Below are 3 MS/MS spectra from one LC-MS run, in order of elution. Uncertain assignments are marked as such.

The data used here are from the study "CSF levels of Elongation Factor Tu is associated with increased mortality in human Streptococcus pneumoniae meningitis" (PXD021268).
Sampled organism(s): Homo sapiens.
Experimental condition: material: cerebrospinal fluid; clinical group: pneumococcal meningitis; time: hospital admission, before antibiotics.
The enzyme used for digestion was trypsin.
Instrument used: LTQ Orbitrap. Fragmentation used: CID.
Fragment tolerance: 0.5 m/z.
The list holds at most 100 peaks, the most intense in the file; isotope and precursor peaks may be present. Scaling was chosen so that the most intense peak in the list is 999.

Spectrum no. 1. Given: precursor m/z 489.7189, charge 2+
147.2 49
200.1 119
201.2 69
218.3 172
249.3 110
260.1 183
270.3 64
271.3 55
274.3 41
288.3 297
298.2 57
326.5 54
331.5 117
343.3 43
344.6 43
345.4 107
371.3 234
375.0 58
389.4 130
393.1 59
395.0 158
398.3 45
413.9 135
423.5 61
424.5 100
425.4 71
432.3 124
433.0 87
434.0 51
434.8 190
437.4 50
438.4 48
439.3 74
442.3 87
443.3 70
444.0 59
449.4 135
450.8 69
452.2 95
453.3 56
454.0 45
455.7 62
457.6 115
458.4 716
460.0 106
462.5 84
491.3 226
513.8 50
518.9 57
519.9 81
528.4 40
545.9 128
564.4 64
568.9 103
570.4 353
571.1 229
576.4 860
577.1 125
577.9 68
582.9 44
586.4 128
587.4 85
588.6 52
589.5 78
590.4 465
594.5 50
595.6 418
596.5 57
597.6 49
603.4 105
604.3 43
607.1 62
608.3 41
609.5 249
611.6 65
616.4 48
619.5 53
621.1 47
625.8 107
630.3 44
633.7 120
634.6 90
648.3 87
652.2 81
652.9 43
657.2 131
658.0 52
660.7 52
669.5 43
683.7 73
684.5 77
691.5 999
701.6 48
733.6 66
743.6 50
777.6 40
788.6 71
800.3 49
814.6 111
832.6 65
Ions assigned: y6+ 691.5, y5+ 590.4, b2+ 288.3, b3-H2O+ 371.3, y2+ 218.3, y3+ 331.5, b5+ 648.3, y7-H2O+ 788.6, b7+ 832.6, b2-H2O+ 270.3, y1+ 147.2, b5-H2O+ 630.3
First choice: [Carbamidomethyl]-DDTVC[Carbamidomethyl]LAK
Estimated confidence: 15%
Lower-ranked matches: DD[Carbamidomethyl]TVC[Carbamidomethyl]LAK (prob. 15%)
Neutral mass: 977.423 Da

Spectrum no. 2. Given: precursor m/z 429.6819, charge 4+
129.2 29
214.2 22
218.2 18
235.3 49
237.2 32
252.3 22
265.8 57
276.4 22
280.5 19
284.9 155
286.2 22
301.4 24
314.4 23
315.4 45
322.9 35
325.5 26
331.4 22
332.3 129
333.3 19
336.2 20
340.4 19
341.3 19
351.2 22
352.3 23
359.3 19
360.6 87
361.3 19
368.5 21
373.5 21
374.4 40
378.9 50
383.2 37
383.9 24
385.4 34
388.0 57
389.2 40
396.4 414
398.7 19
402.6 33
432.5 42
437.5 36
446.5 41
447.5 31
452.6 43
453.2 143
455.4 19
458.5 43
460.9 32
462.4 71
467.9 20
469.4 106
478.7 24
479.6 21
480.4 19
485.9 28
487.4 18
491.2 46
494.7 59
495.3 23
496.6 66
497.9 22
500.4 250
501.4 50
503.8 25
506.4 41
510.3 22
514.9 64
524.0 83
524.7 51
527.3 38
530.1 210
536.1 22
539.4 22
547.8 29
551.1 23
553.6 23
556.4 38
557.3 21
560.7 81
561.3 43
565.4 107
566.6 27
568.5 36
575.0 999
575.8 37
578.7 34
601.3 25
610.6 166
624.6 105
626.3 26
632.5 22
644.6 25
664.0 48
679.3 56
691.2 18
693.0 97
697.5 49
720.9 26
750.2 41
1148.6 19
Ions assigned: -
First choice: no reliable match
Neutral mass: 1714.698 Da

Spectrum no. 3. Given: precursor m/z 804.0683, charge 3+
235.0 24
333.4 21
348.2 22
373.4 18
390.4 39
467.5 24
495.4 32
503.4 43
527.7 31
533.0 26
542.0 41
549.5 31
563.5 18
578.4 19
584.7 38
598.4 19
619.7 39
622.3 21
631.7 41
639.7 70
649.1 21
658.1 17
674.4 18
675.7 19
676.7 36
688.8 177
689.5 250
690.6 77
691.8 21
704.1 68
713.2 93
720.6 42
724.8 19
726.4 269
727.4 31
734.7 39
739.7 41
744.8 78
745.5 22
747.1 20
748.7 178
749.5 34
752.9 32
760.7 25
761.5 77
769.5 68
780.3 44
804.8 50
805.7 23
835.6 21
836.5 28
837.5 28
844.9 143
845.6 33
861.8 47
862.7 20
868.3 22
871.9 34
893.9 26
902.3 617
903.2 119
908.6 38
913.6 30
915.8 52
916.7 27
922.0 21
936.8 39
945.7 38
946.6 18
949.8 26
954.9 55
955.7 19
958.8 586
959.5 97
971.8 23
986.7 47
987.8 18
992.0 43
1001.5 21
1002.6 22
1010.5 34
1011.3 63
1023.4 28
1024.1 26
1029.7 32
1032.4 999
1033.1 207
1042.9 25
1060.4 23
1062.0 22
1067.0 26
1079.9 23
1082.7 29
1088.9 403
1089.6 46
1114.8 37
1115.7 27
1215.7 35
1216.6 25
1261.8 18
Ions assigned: -
First choice: not identified
Neutral mass: 2409.183 Da